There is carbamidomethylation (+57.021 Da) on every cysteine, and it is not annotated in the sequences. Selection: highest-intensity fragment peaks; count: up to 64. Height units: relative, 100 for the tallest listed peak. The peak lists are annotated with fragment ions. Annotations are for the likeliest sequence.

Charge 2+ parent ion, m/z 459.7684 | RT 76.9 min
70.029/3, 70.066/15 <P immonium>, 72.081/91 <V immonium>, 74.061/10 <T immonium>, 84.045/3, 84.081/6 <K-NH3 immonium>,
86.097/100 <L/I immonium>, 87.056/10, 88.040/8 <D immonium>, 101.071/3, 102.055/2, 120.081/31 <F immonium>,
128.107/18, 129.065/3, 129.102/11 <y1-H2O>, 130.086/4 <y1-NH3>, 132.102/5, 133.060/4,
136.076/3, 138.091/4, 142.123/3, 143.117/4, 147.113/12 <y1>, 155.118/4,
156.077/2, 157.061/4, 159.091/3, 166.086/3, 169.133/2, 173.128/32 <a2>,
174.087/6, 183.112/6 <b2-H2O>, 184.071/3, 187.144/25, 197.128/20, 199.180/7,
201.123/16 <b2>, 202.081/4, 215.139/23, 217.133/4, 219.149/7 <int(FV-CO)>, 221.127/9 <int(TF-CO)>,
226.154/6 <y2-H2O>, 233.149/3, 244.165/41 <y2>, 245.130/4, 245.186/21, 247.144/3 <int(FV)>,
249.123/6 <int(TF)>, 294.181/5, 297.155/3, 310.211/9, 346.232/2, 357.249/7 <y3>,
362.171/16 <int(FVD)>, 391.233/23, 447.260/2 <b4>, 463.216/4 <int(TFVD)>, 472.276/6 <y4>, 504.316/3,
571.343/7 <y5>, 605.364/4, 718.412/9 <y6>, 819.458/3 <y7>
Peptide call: VTFVDLPK, secure
Molecular formula: C44H71N9O12
Mass error: +0.0 ppm
Intensity explained: 65%
Bonds covered: 7 of 7
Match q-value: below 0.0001
Precursor neutral mass: 917.522 Da
Order taken from the database: none

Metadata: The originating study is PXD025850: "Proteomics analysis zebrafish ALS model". The sample derives from Danio rerio. Sample conditions: material: whole larvae; time: 6 days post fertilization. Digested with trypsin. Recorded on Q Exactive.